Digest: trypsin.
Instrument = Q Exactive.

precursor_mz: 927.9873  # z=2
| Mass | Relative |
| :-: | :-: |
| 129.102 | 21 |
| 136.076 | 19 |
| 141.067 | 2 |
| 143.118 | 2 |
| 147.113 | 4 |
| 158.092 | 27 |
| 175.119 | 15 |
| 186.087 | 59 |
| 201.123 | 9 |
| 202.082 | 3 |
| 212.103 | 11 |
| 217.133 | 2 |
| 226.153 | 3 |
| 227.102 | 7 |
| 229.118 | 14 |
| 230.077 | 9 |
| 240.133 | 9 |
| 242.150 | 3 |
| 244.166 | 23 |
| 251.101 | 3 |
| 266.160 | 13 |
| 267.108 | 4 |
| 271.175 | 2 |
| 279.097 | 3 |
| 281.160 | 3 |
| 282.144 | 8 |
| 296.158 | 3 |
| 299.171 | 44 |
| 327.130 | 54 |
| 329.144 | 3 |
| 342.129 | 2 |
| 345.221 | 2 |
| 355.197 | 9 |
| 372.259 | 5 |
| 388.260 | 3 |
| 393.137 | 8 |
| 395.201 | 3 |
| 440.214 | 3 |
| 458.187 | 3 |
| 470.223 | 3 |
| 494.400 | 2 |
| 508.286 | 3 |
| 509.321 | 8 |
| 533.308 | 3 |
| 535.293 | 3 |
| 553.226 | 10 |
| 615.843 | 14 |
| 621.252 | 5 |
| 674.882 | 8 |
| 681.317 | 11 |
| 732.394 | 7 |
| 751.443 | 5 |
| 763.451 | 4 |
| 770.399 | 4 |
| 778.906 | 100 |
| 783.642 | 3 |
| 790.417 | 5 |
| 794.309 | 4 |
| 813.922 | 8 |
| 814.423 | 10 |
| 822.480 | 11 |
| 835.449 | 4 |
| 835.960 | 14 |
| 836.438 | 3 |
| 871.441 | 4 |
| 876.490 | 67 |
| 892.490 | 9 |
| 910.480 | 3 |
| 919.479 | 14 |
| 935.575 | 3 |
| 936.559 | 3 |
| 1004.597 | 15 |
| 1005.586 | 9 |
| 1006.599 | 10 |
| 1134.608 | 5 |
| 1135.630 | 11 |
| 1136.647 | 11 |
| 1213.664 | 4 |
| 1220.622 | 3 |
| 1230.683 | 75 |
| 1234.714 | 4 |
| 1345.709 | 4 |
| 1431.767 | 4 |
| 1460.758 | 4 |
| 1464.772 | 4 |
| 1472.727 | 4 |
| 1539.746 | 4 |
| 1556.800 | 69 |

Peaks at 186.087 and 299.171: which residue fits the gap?
A residue mass of 113.084, that of leucine or isoleucine (L/I), matches the observed gap of 113.084.

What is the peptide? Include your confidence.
{"NAIPNDPEKPFVTSGIR": "very strong"}

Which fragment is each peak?
175.119 y1+, 345.221 y3+, 533.308 y5+, 876.490 y8+, 1230.683 y11+, 615.843 y11++, 1345.709 y12+, 1556.800 y14+, 778.906 y14++, 835.449 y15++, 186.087 b2+, 299.171 b3+, 1213.664 y11-NH3+, 770.399 y14-NH3++, 281.160 b3-H2O+, 282.144 b3-NH3+, 158.092 a2+, 271.175 a3+, 919.479 prec-NH3++, 201.123 int VT, 202.082 int ND-CO, 212.103 int PN, 226.153 int KP, 227.102 int PE, 230.077 int ND, 327.130 int PND, 342.129 int DPE, 355.197 int PEK, 440.214 int IPND, 470.223 int DPEK, 553.226 int PNDPE, 681.317 int PNDPEK

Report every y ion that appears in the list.
y1, y3, y5, y8, y11, y12, y14 and y15.

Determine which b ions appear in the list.
b2 and b3.

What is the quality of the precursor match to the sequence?
With a calculated m/z of 927.9891, the error comes to -1.9 ppm.